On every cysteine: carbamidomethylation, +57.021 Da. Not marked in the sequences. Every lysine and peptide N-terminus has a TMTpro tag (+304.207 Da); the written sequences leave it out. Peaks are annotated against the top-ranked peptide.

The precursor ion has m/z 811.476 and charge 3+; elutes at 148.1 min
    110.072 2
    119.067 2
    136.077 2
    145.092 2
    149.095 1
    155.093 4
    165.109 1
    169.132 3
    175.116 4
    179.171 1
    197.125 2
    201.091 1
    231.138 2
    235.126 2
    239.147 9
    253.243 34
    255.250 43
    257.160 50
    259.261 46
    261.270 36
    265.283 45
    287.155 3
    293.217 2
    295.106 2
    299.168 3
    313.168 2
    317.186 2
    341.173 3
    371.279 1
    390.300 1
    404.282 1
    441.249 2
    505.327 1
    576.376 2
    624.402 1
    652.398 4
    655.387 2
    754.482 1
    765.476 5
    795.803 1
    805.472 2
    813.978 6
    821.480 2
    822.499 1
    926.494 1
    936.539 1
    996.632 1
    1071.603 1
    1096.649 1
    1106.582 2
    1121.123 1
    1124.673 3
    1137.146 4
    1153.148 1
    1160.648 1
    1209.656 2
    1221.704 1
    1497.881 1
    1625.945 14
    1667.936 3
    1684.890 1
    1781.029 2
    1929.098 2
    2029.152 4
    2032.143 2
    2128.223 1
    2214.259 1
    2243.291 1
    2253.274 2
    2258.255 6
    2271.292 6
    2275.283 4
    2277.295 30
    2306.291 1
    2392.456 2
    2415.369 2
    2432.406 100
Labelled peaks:
y1 +R 175.12
y3 +FK 754.48
y5 +EL 996.63
y6 +Q 1124.67
y12 1667.94
y13 +I 1781.03
y15 +TF 2029.15
b1 +V 404.28
b2 +T 505.33
b3 +F 652.40
b4 +I 765.48
b5 +G 822.50
b6 +N 936.54
b15-17^2 1121.12
a3 624.40
parent-18^3 805.47
parent 2432.41
Likeliest peptide: VTFIGNSTAIQELFKR
Est. probability: 0.90
Elemental formula: C99[13C]14H184N24[15N]4O30
Theoretical neutral mass: 2431.4084 Da
Intensity explained: 25%
Cleavages seen: 10 of 15
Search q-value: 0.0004
Cleavage: one end was not made by the enzyme
Order not shown by the fragments: S7-I10, E12-L13, F14-K15

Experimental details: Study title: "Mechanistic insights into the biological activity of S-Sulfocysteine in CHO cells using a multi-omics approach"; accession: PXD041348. The sample originates from Cricetulus griseus. Conditions of this sample: run type: fraction series; strain: CHO-K1 GS; material: cells; extract: tryptic peptides, high pH reversed-phase fraction; fraction: fraction 4. Protease for the digest: trypsin. Measurements were performed with timsTOF Pro as the instrument.